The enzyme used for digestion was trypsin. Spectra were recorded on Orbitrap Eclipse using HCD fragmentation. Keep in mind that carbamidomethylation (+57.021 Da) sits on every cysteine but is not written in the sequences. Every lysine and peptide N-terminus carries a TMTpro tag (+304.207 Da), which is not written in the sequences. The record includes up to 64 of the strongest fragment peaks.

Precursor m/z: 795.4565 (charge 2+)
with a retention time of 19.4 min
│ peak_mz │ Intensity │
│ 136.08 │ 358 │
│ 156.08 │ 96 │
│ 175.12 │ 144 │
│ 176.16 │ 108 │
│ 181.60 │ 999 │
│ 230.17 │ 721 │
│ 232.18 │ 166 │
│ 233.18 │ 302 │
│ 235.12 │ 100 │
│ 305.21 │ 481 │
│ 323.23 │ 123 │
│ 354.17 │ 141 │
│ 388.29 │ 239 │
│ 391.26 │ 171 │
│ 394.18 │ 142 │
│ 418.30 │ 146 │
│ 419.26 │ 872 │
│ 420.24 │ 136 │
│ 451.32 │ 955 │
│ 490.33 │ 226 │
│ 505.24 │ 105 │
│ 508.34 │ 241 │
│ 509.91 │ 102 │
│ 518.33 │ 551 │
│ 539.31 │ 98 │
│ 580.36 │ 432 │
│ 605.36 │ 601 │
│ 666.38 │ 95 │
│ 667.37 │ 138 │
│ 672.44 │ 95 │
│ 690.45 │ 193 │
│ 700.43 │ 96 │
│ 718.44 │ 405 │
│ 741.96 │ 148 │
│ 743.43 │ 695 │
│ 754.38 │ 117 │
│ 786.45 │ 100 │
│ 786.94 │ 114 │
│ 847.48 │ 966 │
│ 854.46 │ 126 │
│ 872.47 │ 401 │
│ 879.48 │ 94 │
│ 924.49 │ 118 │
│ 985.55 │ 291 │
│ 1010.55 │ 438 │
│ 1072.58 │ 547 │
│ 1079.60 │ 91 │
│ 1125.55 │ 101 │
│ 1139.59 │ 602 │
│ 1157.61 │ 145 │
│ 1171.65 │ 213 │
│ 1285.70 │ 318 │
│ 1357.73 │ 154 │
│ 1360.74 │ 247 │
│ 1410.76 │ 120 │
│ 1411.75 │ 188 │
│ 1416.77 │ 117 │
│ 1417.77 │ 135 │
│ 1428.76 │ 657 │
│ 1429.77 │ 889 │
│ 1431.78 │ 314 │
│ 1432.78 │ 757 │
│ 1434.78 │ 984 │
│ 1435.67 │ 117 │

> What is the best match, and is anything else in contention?
#1 NVSLEYEK (high)

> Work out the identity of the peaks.
136.08 (Imm-Y), 305.21 (intact tag), 391.26 (a1+), 419.26 (b1+), 451.32 (y1+), 490.33 (a2+), 518.33 (b2+), 580.36 (y2+), 605.36 (b3+), 690.45 (a4+), 700.43 (b4-H2O+), 718.44 (b4+), 743.43 (y3+), 786.45 (precursor-H2O++), 786.94 (precursor-NH3++), 847.48 (b5+), 854.46 (y4-H2O+), 872.47 (y4+), 985.55 (y5+), 1010.55 (b6+), 1072.58 (y6+), 1139.59 (b7+), 1171.65 (y7+)

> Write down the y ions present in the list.
y1, y2, y3, y4, y5, y6 and y7.

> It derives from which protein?
T-complex protein 1 subunit zeta (Cct6a, P80317), residues 234 to 241; number of other genes with the same peptide: 1.

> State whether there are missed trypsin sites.
Missed cleavages: none.